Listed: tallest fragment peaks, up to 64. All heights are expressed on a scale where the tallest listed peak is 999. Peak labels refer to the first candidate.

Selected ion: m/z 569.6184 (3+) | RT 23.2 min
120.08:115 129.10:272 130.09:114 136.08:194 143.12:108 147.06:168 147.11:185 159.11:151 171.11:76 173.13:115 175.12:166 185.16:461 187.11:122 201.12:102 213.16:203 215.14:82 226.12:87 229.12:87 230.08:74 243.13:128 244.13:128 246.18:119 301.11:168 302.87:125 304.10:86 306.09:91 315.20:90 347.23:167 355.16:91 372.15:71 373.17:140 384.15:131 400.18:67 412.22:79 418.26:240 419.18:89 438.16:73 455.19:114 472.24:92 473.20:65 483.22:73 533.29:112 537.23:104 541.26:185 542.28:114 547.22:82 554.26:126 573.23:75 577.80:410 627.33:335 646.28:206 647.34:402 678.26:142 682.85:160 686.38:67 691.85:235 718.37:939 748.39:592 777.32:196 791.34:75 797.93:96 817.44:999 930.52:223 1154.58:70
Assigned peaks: 817.44 (y8) | 718.37 (y7) | 185.16 (internal IV-CO) | 647.34 (y6) | 129.10 (y1-H2O) | 418.26 (y4) | 930.52 (y9) | 646.28 (b6) | 213.16 (internal IV) | 777.32 (b7) | 147.11 (y1) | 301.11 (internal AND) | 347.23 (y3) | 159.11 (a2) | 373.17 (internal SGVE) | 244.13 (b3) | 187.11 (b2) | 246.18 (y2) | 130.09 (y1-NH3) | 533.29 (y5) | 143.12 (internal VA-CO) | 201.12 (y4-NH3 2+) | 472.24 (b5) | 306.09 (internal C[Propionamide]M) | 419.18 (internal C[Propionamide]MI) | 229.12 (internal VE) | 226.12 (b3-H2O) | 304.10 (internal EC[Propionamide]) | 171.11 (internal VA) | 230.08 (internal ND) | 372.15 (internal ANDA) | 400.18 (internal VAND)
Best hit: VSGVEC[Propionamide]MIVANDATVK (prob. 0.90)
Mass error: -2.6 ppm
Backbone bonds with an ion: 13 of 15
From protein: Methylcrotonoyl-CoA carboxylase beta chain, mitochondrial (Mccc2, Q3ULD5)
Protein positions: 126-141
Order not fixed by the main ion series: V1-S2, V4-E5

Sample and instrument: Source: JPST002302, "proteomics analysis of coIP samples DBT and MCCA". Material from Mus musculus was analysed. Sample details: genotype: wild type; treatment: anti-MCCA antibody pull-down. The protein sample was treated with trypsin for digestion. Measured on Q Exactive (HCD).